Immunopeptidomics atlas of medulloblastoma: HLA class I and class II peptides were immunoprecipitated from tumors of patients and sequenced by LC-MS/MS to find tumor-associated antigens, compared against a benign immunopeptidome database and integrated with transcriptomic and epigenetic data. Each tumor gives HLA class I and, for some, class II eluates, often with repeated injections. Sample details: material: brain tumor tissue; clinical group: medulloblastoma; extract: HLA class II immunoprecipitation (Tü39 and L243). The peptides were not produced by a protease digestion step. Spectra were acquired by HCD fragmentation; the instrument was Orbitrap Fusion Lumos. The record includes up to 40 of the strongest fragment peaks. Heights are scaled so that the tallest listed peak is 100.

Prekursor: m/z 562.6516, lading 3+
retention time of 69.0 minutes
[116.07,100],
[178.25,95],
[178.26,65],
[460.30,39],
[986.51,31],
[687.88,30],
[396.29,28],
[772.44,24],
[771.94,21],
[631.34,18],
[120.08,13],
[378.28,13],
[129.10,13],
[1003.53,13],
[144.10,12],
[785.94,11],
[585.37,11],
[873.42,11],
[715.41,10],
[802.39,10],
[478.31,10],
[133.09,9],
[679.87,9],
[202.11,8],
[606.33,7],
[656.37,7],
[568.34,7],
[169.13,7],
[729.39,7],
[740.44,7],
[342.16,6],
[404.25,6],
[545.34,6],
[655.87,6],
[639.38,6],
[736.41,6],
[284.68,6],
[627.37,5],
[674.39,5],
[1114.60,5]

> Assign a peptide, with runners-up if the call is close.
ERQM[Oxidation]LQALKFLPVP
Reliability: 0.99

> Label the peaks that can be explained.
116.07: y1 | 120.08: imm. F | 631.34: b10²⁺ | 687.88: b11²⁺ | 736.41: b12²⁺ | 785.94: b13²⁺ | 802.39: b6 | 873.42: b7 | 986.51: b8 | 1114.60: b9

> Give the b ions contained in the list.
b6, b7, b8, b9, b10, b11, b12 and b13.

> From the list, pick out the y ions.
y1.

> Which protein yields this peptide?
Fibronectin type III and SPRY domain-containing protein 1 (FSD1, Q9BTV5), residues 152 to 165.